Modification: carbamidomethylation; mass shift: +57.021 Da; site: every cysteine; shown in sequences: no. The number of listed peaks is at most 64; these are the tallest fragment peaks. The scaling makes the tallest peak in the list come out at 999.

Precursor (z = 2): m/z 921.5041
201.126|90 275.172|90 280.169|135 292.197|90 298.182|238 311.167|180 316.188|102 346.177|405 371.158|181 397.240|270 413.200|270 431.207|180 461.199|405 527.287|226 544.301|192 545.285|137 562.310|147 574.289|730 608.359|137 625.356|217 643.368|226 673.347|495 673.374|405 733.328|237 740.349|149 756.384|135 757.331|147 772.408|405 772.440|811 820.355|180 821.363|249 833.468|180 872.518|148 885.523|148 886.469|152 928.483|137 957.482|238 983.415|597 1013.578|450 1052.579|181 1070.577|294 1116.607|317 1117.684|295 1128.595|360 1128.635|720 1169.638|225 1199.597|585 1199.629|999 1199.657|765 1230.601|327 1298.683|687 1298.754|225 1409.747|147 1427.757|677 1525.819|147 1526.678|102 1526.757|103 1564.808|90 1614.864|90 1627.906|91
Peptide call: LTTVEVADQIVVLDNGR
Posterior probability: 99%
Alternatives: none close
Modifications: none; Theoretical neutral mass: 1840.9894 Da; Share of listed intensity explained: 47%; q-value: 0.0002; Protein's organism: Fasciola hepatica; Measured neutral mass: 1840.994 Da
Annotation: 346.177 y3, 574.289 y5, 673.374 y6, 772.440 y7, 885.523 y8, 1013.578 y9, 1128.595 y10, 1199.629 y11, 1298.683 y12, 1427.757 y13, 316.188 b3, 544.301 b5, 643.368 b6, 957.482 b9, 1070.577 b10, 1169.638 b11, 1409.747 y13-H2O, 298.182 b3-H2O, 397.240 b4-H2O, 625.356 b6-H2O, 1052.579 b10-H2O, 201.126 internal TV

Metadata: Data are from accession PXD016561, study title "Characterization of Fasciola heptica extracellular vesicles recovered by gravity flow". Taxon: Fasciola hepatica. Sample conditions: material: extracellular vesicles from excretory-secretory products; time: adult stage, 5 h culture; extract: gravity flow dialysis isolation. Digestion protease: trypsin.